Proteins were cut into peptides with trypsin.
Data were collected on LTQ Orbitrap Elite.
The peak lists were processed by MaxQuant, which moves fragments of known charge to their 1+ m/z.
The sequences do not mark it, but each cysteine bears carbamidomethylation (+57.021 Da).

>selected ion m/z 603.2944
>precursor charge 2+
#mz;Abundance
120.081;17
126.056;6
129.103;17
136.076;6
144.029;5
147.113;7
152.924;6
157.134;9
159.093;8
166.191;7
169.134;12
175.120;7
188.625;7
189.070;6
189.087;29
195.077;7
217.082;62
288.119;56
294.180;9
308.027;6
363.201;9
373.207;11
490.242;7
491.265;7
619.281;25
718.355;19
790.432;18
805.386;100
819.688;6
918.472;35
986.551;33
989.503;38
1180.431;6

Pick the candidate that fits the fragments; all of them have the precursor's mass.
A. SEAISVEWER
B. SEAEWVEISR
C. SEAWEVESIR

A
Matches among the b and y ions: 9 for A, 5 for B and 5 for C.

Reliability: high
Labelled peaks:
175.120 → y1
490.242 → y3
619.281 → y4
718.355 → y5
805.386 → y6
918.472 → y7
989.503 → y8
217.082 → b2
288.119 → b3
189.087 → a2
159.093 → immonium W